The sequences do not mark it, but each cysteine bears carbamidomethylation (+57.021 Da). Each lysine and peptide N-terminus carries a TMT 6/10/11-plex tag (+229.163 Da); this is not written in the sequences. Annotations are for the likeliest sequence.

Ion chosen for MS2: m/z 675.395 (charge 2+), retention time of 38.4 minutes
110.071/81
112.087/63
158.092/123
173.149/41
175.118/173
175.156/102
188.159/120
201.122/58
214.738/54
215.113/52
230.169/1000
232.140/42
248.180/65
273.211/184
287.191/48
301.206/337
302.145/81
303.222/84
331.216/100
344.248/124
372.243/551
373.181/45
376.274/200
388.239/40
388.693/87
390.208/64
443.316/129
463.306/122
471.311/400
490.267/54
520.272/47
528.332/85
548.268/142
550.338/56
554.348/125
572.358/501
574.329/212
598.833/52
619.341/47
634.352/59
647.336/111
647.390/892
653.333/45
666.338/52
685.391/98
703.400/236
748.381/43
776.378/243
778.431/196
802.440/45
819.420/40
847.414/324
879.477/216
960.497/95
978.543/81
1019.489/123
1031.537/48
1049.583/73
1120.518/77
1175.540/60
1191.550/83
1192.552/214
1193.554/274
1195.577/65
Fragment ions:
201.122: internal-VT
230.169: cleaved tag
273.211: a1
301.206: b1
344.248: a2
372.243: b2
376.274: y1
443.316: a3
463.306: y2
471.311: b3
550.338: y3
554.348: b4-H2O
572.358: b4
647.390: y4
685.391: b5-H2O
703.400: b5
778.431: y5
879.477: y6
978.543: y7
1049.583: y8
Call: AAVTMPSSK [very high]
Modified residues: only the fixed ones
Elemental formula: C53[13C]8H106N12[15N]2O17S
Monoisotopic mass: 1348.7790 Da
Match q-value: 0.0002
Stretches of unproven order: none
Probable co-eluting peptide: TGCVEAIASGR [z=2] - y1 175.118, y2 232.140, b2 388.239, y4 390.208, b3 548.268, y6 574.329, b4 647.336, b5 776.378, y8 802.440, b6 847.414, b7 960.497, y10 1019.489, b8 1031.537

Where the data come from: Proteins were proteolysed with trypsin.